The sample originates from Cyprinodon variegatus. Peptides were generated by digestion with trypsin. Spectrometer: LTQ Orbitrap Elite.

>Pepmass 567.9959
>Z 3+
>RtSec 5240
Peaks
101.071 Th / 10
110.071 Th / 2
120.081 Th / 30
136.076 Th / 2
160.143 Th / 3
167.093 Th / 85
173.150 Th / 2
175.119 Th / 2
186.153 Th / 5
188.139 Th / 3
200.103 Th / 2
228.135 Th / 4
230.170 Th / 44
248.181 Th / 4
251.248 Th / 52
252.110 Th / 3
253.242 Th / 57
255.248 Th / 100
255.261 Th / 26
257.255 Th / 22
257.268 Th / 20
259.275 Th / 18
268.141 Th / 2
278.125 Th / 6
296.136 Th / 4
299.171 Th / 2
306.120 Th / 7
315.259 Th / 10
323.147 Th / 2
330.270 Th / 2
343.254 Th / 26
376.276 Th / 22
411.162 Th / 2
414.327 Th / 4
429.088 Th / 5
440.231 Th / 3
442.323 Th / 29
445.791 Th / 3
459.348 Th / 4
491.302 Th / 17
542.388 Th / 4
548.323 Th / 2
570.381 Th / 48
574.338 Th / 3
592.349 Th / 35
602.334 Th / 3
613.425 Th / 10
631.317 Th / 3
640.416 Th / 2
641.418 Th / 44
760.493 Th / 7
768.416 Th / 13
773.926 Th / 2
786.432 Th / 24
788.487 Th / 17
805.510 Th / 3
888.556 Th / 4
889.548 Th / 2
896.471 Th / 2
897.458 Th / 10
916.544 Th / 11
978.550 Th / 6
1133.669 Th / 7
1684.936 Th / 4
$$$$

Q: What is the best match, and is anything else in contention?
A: (tmt)-LVQAFQH(cam)TDK(tmt)
How sure: fairly confident, 90%

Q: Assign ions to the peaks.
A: y(1) 376.28, y(2) 491.30, y(3) 592.35, y(4) 786.43, b(1) 343.25, b(2) 442.32, b(3) 570.38, b(4) 641.42, b(5) 788.49, b(6) 916.54, y(3)-H2O 574.34, y(4)-H2O 768.42, y(5)-H2O 896.47, y(5)-NH3 897.46, a(1) 315.26, a(2) 414.33, a(3) 542.39, a(4) 613.43, a(5) 760.49, a(6) 888.56, internal VQA 299.17, internal H(cam)TD 411.16, Q immonium 101.07, H immonium 110.07, F immonium 120.08, cleaved tag 230.17

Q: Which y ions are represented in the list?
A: y1, y2, y3 and y4.

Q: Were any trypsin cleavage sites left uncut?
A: Count: 0.

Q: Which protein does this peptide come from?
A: Peroxiredoxin-1 (A0A3Q2E1H5), residues 158 to 167.

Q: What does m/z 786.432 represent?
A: The identity of the m/z 786.432 peak is y(4): the last 4 residues (HTDK), charge 1+.